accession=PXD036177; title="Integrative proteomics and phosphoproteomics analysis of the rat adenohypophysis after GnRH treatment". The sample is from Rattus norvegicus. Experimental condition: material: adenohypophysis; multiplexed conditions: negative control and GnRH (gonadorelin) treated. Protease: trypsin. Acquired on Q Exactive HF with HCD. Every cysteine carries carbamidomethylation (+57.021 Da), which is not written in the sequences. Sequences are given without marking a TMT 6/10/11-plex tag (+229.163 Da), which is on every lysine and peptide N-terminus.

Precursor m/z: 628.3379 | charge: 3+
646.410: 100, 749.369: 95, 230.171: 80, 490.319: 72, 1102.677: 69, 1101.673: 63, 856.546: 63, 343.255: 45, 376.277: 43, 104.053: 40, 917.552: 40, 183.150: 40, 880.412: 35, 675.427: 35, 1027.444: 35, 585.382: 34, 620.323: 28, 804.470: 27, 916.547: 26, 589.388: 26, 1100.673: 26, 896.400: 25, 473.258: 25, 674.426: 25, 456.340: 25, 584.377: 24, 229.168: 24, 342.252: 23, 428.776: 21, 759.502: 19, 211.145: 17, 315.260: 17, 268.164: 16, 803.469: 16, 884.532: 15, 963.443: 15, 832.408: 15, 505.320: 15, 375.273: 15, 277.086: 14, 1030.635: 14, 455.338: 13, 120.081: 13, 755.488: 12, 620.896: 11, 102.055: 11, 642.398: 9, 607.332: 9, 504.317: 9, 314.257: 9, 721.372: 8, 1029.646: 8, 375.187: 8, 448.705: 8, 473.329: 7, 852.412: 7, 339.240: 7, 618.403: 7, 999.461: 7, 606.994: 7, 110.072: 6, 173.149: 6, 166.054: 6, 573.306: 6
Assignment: GGEFEM[Oxidation]MPLGVNK
Assignment confidence: more likely than not
Competing matches: GGEFEMM[Oxidation]PLGVNK - less likely
Species: Rattus norvegicus | Measured neutral mass: 1881.992 Da
Peak labels, assuming the first: {"376.277": "y1", "490.319": "y2", "589.388": "y3", "646.410": "y4", "759.502": "y5", "856.546": "y6", "428.776": "y6++", "473.258": "b3", "620.323": "b4", "749.369": "b5", "896.400": "b6", "1027.444": "b7", "832.408": "b6-CH4SO", "963.443": "b7-CH4SO", "721.372": "a5", "268.164": "internal-PLG", "102.055": "Imm-E", "104.053": "Imm-M", "120.081": "Imm-F", "230.171": "whole tag"}